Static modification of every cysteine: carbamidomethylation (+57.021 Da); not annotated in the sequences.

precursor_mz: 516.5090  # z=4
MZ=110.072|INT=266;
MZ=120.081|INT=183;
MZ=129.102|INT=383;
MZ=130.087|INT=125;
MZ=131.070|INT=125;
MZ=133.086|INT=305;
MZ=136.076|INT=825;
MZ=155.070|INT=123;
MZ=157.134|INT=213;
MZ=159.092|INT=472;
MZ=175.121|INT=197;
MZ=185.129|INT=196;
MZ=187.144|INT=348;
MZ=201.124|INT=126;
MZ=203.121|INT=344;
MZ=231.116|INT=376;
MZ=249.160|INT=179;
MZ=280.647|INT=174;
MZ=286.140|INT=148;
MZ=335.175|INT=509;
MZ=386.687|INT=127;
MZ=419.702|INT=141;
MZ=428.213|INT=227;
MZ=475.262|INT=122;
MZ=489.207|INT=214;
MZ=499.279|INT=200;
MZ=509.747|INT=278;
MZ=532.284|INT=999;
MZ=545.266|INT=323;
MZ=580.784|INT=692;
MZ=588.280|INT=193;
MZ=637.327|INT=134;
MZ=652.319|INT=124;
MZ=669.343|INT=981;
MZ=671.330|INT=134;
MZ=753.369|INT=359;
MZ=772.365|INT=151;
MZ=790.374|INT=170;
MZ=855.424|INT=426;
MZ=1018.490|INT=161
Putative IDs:
  CKEAVTTIAAYWHGTQAR (very high)
Mods: only the fixed ones | Matched intensity: 70% | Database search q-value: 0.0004 | Precursor neutral mass: 2062.007 Da
Marked peaks:
532.28 y5
669.34 y6
136.08 Y immonium
580.78 y10++
335.18 y6++
159.09 W immonium
855.42 y7
545.27 y9++
509.75 y8++
110.07 H immonium
428.21 y7++
489.21 b4
157.13 int(IA-CO)
175.12 y1
185.13 int(IA)
588.28 b5
790.37 b7
1018.49 y8
772.37 b7-H2O
419.70 y7-NH3++
637.33 y11++
386.69 b7-H2O++
201.12 int(VT)
652.32 y6-NH3
475.26 y4

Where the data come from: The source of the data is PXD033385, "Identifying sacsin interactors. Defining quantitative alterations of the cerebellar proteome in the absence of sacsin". Species in the dataset: Homo sapiens and Mus musculus. Experimental condition: strain: SH-SY5Y; material: SH-SY5Y cells differentiated into neurons; genotype: wild type; treatment: anti-sacsin immunoprecipitation; extract: sacsin immunoprecipitation eluate; method: Q Exactive HF. Cleaved with trypsin. The method of fragmentation was HCD.